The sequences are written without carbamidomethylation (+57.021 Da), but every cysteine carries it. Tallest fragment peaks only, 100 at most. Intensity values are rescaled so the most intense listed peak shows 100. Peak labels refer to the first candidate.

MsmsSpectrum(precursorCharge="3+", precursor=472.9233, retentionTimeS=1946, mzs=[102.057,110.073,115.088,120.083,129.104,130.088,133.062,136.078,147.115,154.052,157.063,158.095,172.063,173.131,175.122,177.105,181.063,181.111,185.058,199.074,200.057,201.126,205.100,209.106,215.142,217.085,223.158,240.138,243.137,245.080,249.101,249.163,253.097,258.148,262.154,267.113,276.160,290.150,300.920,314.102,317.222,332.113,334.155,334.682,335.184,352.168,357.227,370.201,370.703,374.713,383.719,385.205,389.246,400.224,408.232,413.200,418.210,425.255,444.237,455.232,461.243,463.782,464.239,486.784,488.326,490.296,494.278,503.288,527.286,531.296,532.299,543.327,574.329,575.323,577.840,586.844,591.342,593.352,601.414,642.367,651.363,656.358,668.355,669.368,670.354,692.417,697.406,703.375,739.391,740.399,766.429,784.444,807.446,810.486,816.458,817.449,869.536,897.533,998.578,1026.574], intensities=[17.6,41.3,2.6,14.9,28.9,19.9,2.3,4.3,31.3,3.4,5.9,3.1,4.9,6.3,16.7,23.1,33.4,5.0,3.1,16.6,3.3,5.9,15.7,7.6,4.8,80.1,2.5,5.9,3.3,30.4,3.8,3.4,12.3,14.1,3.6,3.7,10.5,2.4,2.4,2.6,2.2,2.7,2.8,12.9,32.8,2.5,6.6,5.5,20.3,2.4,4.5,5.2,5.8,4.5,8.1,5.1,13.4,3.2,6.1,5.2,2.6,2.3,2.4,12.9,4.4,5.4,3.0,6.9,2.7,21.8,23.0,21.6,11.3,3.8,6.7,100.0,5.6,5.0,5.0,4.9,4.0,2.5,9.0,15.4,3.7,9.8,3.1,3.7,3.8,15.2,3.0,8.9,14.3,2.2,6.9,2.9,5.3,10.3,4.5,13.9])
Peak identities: Imm-E (102.057) | y1-H2O (129.104) | y1-NH3 (130.088) | y1 (147.115) | a2 (217.085) | b2 (245.080) | y2-H2O (258.148) | y2 (276.160) | b3-H2O (314.102) | b3 (332.113) | internal-SIR (357.227) | y3 (389.246) | y7-NH3++ (400.224) | b8-H2O++ (455.232) | b8++ (464.239) | y8++ (486.784) | y4 (490.296) | y9++ (543.327) | y10-H2O++ (577.840) | y10++ (586.844) | y5 (591.342) | y11-H2O++ (642.367) | y11++ (651.363) | internal-PQTTLE (670.354) | y7 (816.458)
Call: DESIRPQTTLEK [99%]
Elemental formula: C59H101N17O23
Bonds covered: 10 of 11
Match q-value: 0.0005
Protein: acetyl-CoA C-acetyltransferase (mevB, A0A1D2KQ86)
Protein positions: 212-223
Probable second peptide in the scan: HDVVAFTR [z=2] - y1 (175.122) | b2 (253.097) | b3 (352.168) | y4 (494.278) | y5 (593.352) | y6 (692.417) | y7 (807.446)

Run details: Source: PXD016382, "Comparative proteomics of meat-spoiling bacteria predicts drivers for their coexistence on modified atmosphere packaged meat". Sample details: material: bacterial cells; medium: meat simulation medium; time: exponential growth phase. Digested with trypsin. Spectra were acquired by HCD fragmentation; the instrument was Q Exactive HF-X.